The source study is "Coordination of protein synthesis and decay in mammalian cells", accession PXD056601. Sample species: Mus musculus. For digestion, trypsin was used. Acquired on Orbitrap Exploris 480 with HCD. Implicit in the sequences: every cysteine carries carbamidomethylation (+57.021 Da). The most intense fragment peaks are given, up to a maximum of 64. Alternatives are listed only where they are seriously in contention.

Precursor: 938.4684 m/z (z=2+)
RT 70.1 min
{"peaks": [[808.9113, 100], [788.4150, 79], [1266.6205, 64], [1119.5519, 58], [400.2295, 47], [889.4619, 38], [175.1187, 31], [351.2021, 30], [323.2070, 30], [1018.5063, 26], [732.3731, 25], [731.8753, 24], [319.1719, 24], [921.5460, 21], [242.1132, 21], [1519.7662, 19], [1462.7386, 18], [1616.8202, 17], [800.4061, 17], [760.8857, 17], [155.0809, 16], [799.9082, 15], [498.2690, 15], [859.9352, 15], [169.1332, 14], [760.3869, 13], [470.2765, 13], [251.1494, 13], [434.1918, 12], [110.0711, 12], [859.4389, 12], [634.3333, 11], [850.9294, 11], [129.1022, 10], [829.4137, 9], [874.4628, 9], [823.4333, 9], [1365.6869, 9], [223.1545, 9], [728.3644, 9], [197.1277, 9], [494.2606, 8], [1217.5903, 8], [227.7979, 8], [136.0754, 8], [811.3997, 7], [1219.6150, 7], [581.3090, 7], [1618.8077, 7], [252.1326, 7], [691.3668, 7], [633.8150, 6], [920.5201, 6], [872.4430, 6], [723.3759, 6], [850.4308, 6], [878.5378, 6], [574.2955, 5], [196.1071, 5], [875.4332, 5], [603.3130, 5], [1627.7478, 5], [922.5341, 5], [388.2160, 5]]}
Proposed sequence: GTTPGPVFTETPGPHPQR
P(correct): 0.99
Also possible: none found
Formula: C83H126N24O26
Mass error: -2.8 ppm
Explained intensity: 73%
Measured neutral mass: 1874.922 Da
Order taken from the database: G1-T2, G13-H15, P16-Q17
Annotation: y1 (175.1187) | y3 (400.2295) | y6 (691.3668) | y7 (788.4150) | y8 (889.4619) | y9 (1018.5063) | y10 (1119.5519) | y11 (1266.6205) | y11++ (633.8150) | y12 (1365.6869) | y13 (1462.7386) | y13++ (731.8753) | y14 (1519.7662) | y14++ (760.3869) | y15 (1616.8202) | y15++ (808.9113) | y16++ (859.4389) | y8-NH3 (872.4430) | y15-H2O++ (799.9082) | y15-NH3++ (800.4061) | y16-H2O++ (850.4308) | y16-NH3++ (850.9294) | b3-H2O (242.1132) | internal PG (155.0809) | internal PV-CO (169.1332) | internal PV (197.1277) | internal PGP (252.1326) | internal PGPV (351.2021) | internal PGPVF (498.2690) | Imm-H (110.0711) | y13++ iso1 (732.3731) | y14++ iso1 (760.8857) | y16++ iso1 (859.9352)